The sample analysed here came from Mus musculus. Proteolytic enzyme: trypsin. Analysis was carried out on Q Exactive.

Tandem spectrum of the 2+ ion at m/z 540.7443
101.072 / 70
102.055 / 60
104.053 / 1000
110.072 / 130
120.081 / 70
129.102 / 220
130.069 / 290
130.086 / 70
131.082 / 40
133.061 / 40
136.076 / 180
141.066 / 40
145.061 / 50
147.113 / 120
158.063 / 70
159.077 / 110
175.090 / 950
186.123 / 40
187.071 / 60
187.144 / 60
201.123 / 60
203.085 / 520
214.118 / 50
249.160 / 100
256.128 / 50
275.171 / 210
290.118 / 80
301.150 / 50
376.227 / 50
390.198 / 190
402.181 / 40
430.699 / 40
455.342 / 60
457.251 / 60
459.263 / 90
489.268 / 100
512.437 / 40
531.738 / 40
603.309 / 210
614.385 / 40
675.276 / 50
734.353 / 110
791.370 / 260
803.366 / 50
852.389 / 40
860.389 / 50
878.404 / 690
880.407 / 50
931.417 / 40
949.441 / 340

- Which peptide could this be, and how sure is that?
  MASGMNVDAGK
Confidence in the match: secure, 99%

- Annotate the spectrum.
  M immonium = 104.053 | y1-18 = 129.102 | y1-17 = 130.086 | int AS-28 = 131.082 | int AS-18 = 141.066 | int SG = 145.061 | y1 = 147.113 | int AS = 159.077 | a2 = 175.090 | y2-18 = 186.123 | int DA = 187.071 | b2 = 203.085 | int NV = 214.118 | y3 = 275.171 | b3 = 290.118 | y4 = 390.198 | int GMNV = 402.181 | y9-18^2 = 430.699 | y5 = 489.268 | parent-18^2 = 531.738 | y6 = 603.309 | y7 = 734.353 | y8 = 791.370 | y9-18 = 860.389 | y9 = 878.404 | y10 = 949.441

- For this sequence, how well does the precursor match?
  Calculation gives m/z 540.7443, hence an error of +0.1 ppm.

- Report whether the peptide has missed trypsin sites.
  No missed cleavages.